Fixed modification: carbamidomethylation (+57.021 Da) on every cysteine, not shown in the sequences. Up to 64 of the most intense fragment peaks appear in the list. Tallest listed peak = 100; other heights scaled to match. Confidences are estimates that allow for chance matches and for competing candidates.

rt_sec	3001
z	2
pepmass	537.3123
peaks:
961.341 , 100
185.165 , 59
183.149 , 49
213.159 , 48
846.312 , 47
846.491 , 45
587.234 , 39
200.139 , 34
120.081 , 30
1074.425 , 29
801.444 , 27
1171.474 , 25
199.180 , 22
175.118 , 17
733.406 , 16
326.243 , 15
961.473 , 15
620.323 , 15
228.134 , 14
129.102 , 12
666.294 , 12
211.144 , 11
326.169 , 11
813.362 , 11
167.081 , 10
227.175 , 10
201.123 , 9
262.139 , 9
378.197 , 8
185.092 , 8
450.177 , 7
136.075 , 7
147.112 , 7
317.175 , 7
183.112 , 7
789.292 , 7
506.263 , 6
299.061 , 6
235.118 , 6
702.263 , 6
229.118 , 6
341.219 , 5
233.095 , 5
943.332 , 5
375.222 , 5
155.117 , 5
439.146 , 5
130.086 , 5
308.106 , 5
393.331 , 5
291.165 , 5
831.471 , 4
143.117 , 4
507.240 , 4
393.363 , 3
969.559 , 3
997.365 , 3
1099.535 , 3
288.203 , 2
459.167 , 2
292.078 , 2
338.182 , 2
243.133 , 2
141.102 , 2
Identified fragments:
147.112 → y1
291.165 → y3
378.197 → y4
507.240 → y5
620.323 → y6
733.406 → y7
846.491 → y8
228.134 → b2
341.219 → b3
129.102 → y1-18
130.086 → y1-17
200.139 → a2
Putative IDs:
#1 NILLLESSGK, probability 99%
PTMs: none
Elemental formula: C47H84N12O16
Theoretical neutral mass: 1072.6128 Da
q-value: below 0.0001
Neutral mass: 1072.610 Da
Residues the ladder does not order: N1-I2, S8-G9
Further peaks fit a co-eluting peptide: VILIPIDGSDHCDR/3 at m/z 537.27, with y1 175.118, b2 213.159, b3 326.243, y3 450.177, y4 587.234, y5 702.263, y6 789.292, y7 846.312, y8 961.341, y9 1074.425, y10 1171.474

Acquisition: Species: Schistosoma mansoni. Conditions of this sample: material: esophageal fragment of adult worm; time: adult, 45 days after mouse infection. Digestion of the proteins employed trypsin. The instrument used was Q Exactive HF.